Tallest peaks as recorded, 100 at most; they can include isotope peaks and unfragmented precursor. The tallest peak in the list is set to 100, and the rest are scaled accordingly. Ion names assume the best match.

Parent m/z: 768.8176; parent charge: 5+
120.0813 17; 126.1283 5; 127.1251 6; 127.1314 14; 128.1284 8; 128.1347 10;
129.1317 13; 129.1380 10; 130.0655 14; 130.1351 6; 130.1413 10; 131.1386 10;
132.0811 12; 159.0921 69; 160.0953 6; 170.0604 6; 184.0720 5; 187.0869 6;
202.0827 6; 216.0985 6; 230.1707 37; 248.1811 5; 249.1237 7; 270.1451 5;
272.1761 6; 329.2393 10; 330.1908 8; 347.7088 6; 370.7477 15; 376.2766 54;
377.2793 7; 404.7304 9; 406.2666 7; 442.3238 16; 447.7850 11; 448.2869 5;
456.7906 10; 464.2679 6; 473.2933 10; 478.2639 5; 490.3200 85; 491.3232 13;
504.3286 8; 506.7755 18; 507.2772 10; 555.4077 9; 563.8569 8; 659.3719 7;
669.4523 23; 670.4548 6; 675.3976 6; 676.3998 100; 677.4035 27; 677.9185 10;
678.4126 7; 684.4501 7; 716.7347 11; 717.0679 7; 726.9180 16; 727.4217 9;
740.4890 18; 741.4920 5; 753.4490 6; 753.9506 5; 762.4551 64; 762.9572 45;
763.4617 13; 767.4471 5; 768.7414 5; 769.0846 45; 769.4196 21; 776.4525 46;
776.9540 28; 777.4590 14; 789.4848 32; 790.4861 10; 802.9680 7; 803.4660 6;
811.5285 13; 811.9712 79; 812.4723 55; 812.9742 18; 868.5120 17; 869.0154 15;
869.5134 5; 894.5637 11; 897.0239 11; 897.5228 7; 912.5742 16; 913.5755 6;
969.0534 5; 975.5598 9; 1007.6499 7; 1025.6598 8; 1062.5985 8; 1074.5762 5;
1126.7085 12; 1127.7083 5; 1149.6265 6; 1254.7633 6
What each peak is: imm F (120.0813), reporter (126.1283), reporter (127.1251), reporter (127.1314), reporter (128.1284), reporter (128.1347), reporter (129.1317), reporter (129.1380), reporter (130.1351), reporter (130.1413), reporter (131.1386), imm W (159.0921), imm W iso1 (160.0953), internal NS-18 (184.0720), internal NS (202.0827), internal TN (216.0985), intact tag (230.1707), internal FT (249.1237), b1 (329.2393), y3-17^2+ (330.1908), y1 (376.2766), y1 iso1 (377.2793), b2 (442.3238), y2-17 (473.2933), y2 (490.3200), y2 iso1 (491.3232), b3 (555.4077), y3-17 (659.3719), b4 (669.4523), b4 iso1 (670.4548), y3 (676.3998), y3 iso1 (677.4035), y3 iso2 (678.4126), b5 (740.4890), b5 iso1 (741.4920), y4 (789.4848), y4 iso1 (790.4861), b6 (811.5285), b7-18 (894.5637), b7 (912.5742), b7 iso1 (913.5755), y5 (975.5598), b8-18 (1007.6499), b8 (1025.6598), y6 (1062.5985), b9 (1126.7085), b9 iso1 (1127.7083), y7 (1149.6265), b11 (1254.7633)
First choice: (+229.16)-VILNAATLTGAM(+15.99)DVALGSGATGVFTNSSWLWNK(+229.16)
Estimated confidence: confident, 99%
Elemental formula: C167[13C]8H277N41[15N]2O51S | Theoretical neutral mass: 3839.0333 Da | Precursor error: +4.8 ppm | Matched intensity: 51% | Bond coverage: 17 of 32 | Species: Homo sapiens | Precursor neutral mass: 3839.052 Da | Order not fixed by the main ion series: G10-A11, M12-N26

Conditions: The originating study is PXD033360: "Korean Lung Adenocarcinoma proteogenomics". The sample is from Homo sapiens. Sample conditions: material: lung tissue; clinical group: never-smoker lung adenocarcinoma without EGFR or ALK alteration; extract: tryptic peptides, high-pH reversed-phase fraction, global proteome; fraction: 8. The sample was digested using trypsin. MS2 spectra: HCD, acquired on Q Exactive.